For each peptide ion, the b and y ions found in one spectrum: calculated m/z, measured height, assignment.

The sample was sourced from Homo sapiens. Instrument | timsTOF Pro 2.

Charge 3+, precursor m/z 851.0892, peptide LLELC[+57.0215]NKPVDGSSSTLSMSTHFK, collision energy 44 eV
356.218[86] b3;
436.239[5] b7++;
469.302[100] b4;
613.298[36] y11++;
619.320[26] y5;
620.324[31] b11++;
656.814[47] y12++;
750.360[31] y6;
837.392[38] y7;
871.471[20] b7;
904.946[59] y17++;
950.476[41] y8;
1041.983[93] y19++;
1051.524[83] y9;
1098.525[50] y20++;
1138.556[22] y10;
1163.046[60] y21++;
1219.588[51] y22++;
1225.588[31] y11;
1326.672[12] b12;
1369.642[14] y13

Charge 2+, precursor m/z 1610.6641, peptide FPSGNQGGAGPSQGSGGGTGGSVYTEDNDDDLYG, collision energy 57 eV
467.214[40] y4;
503.225[81] b5;
631.283[83] b6;
688.305[57] b7;
697.268[47] y6;
745.326[41] b8;
816.363[47] b9;
873.385[49] b10;
926.337[37] y8;
1055.380[61] y9;
1057.470[28] b12;
1156.428[42] y10;
1185.528[37] b13;
1242.550[38] b14;
1319.491[86] y11;
1329.582[46] b15;
1386.603[100] b16;
1418.559[40] y12;
1443.625[28] b17

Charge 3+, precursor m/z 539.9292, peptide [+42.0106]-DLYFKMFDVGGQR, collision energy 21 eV
258.648[21] y5++;
355.181[23] b5++;
360.199[20] y3;
389.696[28] y7++;
417.220[100] y4;
420.702[28] b6++;
455.216[4] y8++;
494.236[51] b7++;
516.289[93] y5;
551.749[45] b8++;
601.284[30] b9++;
629.794[12] b10++;
631.316[60] y6;
709.356[31] b5;
778.384[23] y7;
840.396[43] b6;
909.425[17] y8;
987.464[19] b7;
1102.491[22] b8

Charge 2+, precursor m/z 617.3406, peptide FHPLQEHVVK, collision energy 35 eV
246.181[20] y2;
285.135[71] b2;
345.250[31] y3;
382.187[38] b3;
482.309[26] y4;
495.271[31] b4;
611.351[50] y5;
623.330[19] b5;
739.410[32] y6;
752.373[38] b6;
852.494[43] y7;
889.432[15] b7;
949.547[100] y8;
988.500[20] b8

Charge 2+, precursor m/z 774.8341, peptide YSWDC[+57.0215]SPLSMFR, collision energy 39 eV
453.228[63] y3;
540.260[92] y4;
552.209[95] b4;
653.344[100] y5;
712.240[37] b5;
750.397[98] y6;
837.429[47] y7;
997.459[23] y8;
1112.486[53] y9;
1298.566[49] y10;
1385.598[41] y11

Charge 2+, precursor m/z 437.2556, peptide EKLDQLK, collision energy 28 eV
260.197[44] y2;
371.229[67] b3;
388.255[40] y3;
486.256[39] b4;
503.282[54] y4;
616.366[100] y5;
744.461[35] y6

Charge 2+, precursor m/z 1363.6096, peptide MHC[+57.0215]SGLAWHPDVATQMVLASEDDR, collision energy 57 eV
269.107[88] b2;
573.191[45] b5;
621.247[33] y5;
686.275[100] b6;
1080.450[25] b9;
1549.716[14] y14

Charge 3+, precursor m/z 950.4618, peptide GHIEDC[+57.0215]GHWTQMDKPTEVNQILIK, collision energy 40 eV
308.172[69] b3;
552.241[49] b5;
614.424[92] y5;
712.272[97] b6;
848.354[63] b14++;
1149.572[100] y19++;
1154.678[32] y10